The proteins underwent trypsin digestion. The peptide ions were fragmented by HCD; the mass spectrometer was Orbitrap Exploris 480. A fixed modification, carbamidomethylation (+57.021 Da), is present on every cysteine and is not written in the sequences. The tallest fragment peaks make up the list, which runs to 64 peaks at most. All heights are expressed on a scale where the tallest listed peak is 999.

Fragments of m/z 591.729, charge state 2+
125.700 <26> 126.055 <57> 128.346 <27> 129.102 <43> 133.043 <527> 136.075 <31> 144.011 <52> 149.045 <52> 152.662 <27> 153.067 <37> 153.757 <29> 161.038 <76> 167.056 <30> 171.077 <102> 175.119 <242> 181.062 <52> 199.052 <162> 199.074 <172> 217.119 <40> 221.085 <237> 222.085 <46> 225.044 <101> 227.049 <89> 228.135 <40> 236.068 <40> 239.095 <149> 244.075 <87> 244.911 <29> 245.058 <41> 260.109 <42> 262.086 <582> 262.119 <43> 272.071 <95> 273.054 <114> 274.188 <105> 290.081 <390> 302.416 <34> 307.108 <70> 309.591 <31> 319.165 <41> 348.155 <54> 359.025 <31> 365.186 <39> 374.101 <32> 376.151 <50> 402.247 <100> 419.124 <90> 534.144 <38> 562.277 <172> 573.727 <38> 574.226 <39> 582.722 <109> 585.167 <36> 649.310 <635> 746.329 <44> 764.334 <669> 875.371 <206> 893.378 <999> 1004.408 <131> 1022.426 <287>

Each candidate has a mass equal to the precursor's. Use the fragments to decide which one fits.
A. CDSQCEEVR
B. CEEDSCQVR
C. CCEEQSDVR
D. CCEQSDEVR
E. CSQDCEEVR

The answer is B. The counts of b and y ions that match are 3 for A, 10 for B, 3 for C, 3 for D and 3 for E.

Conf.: firm, 99%
Ion assignments: y1 175.12, y2 274.19, y3 402.25, y4 562.28, y5 649.31, y6 764.33, y7 893.38, y8 1022.43, b2 290.08, b3 419.12, y6-18 746.33, y7-18 875.37, y8-18 1004.41, b2-18 272.07, a1 133.04, a2 262.09, precursor-18^2+ 582.72, int QV 228.14